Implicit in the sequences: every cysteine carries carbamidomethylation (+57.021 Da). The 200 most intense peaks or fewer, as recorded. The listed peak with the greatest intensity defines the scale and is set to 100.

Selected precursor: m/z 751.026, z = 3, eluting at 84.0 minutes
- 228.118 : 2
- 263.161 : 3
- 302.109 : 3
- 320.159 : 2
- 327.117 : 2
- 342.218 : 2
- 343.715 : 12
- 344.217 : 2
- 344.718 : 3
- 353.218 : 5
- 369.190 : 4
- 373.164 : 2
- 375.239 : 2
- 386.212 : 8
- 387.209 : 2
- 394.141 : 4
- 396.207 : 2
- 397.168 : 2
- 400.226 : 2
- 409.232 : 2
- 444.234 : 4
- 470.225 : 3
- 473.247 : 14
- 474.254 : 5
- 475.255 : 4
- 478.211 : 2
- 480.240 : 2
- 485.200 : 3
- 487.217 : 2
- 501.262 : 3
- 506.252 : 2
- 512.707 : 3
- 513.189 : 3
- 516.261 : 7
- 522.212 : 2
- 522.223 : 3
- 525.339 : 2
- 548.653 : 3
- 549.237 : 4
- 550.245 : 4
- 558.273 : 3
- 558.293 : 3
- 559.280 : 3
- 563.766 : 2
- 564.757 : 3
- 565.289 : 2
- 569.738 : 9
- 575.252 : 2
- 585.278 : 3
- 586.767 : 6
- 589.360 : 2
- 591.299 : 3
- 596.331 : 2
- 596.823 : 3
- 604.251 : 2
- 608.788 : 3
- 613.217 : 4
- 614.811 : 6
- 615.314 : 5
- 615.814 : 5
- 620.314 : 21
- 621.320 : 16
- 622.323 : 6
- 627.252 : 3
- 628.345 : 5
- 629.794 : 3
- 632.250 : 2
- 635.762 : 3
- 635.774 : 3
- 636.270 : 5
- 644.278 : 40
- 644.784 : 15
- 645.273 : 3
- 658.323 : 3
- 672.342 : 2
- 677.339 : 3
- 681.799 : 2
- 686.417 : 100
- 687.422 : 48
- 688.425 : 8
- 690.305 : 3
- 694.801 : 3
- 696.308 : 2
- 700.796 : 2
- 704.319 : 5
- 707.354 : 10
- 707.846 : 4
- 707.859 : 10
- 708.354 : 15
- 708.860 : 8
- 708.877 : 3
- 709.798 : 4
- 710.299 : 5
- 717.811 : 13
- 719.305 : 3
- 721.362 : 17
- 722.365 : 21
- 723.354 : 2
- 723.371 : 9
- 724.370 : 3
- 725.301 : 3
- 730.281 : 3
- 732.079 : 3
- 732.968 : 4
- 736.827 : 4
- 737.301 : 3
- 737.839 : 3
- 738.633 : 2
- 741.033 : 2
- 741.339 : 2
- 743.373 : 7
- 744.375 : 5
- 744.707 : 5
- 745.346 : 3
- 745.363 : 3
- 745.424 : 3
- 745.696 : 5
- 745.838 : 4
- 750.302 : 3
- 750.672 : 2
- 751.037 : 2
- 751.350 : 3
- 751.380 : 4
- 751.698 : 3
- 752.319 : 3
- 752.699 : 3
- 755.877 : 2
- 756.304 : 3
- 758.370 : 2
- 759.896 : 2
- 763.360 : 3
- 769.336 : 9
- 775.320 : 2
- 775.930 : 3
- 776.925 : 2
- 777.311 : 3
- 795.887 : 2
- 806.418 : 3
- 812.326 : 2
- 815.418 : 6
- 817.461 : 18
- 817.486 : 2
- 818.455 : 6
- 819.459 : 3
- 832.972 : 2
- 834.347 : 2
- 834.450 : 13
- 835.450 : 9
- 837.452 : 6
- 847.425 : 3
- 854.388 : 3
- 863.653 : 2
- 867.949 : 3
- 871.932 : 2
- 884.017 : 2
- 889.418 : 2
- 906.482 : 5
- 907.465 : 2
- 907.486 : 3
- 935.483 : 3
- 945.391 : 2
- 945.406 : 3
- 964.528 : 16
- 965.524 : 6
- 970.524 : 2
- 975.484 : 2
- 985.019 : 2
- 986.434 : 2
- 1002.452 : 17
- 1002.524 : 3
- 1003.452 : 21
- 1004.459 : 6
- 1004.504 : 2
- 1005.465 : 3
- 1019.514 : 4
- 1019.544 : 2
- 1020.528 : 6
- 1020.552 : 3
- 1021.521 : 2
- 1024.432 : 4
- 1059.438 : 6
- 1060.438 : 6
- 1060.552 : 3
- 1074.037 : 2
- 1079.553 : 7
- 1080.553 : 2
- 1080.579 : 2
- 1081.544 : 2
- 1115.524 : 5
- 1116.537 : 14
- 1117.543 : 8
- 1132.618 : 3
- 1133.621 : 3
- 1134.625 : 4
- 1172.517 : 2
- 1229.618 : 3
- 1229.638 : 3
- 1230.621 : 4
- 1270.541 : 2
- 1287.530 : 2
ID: WDDLKGDDNLDFMPTILSR
Estimated probability: 0.90
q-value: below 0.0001
Neutral mass: 2250.056 Da
Peaks accounted for: y6 = 686.417; y6 M+1 = 687.422; b11(2+) = 644.278; y7 = 817.461; y8 = 964.528; b11(2+) M+1 = 644.784; b12(2+) = 717.811; y6(2+) = 343.715; y6 M+2 = 688.425; y9 = 1079.553; b9 M+1 = 1060.438; b9 = 1059.438; y8 M+1 = 965.524; b10(2+) = 586.767; int(DFM) = 394.141; parent-17(3+) = 745.346; b8 = 945.406; b11-17(2+) = 635.762; y10(2+) = 596.823; b2 = 302.109; b5 = 658.323; y3 = 375.239; y17(2+) = 975.484; y7(2+) = 409.232; y9 M+1 = 1080.553; y5 = 589.360; y7-18(2+) = 400.226; y6(2+) M+1 = 344.217; b10 = 1172.517
Probable co-eluting peptide: HLYTLDSGDIINALTFSPNR [z=3] - y3 = 386.212; y4 = 473.247; y5 = 620.314; b5 = 628.345; y6 = 721.362; b6 = 743.373; y7 = 834.450; b9 = 1002.452; y10 = 1132.618

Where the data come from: Origin (species): Adineta vaga. Proteins were subjected to digestion with trypsin. What were the spectra measured on? timsTOF Pro.